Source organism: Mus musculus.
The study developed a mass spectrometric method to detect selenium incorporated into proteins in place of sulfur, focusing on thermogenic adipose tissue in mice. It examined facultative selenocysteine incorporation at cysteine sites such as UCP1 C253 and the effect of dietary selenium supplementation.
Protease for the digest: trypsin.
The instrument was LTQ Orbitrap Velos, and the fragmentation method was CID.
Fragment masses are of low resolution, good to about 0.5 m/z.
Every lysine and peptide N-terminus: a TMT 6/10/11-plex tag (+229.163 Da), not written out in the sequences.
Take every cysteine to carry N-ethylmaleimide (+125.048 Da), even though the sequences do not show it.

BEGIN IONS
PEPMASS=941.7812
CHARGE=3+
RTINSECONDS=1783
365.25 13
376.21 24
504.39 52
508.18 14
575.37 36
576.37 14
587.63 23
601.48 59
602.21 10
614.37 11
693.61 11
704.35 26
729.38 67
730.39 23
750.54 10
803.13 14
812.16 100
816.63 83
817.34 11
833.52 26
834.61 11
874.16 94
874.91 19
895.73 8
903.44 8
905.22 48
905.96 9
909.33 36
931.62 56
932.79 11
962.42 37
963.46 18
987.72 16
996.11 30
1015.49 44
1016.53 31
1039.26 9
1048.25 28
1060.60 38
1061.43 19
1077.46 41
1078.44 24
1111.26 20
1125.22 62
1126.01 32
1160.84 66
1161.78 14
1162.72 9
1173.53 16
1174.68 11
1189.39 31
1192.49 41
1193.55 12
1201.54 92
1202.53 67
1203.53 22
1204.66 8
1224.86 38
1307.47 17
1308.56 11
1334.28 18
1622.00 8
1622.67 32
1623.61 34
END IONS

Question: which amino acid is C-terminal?
Lysine, K.

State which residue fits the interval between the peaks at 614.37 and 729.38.
Peak-to-peak difference 115.01; matches aspartate (D), residue mass 115.03.

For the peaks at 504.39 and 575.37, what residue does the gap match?
The step is 70.98; alanine (A) has residue mass 71.04 and matches it.

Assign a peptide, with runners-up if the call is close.
RVEDQSAWPSMDDDEEEAGAK (99%)

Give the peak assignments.
365.25: b4++, 376.21: y1, 504.39: y3, 508.18: b7++, 575.37: y4, 576.37: y4 isotope, 601.48: b8++, 614.37: b3, 693.61: b10++, 704.35: y5, 729.38: b4, 730.39: b4 isotope, 812.16: y13++, 816.63: b12++, 833.52: y6, 834.61: y6 isotope, 874.16: b13++, 905.22: y14++, 931.62: b14++, 962.42: y7, 963.46: y7 isotope, 996.11: b15++, 1015.49: b7, 1016.53: b7 isotope, 1048.25: y17++, 1060.60: b16++, 1077.46: y8, 1078.44: y8 isotope, 1125.22: b17++, 1160.84: b18++, 1189.39: b19++, 1192.49: y9, 1193.55: y9 isotope, 1201.54: b8, 1202.53: b8 isotope, 1224.86: b20++, 1307.47: y10, 1308.56: y10 isotope, 1622.67: y13, 1623.61: y13 isotope

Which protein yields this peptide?
Transmembrane protein 115 (Tmem115, Q9WUH1), residues 297 to 317.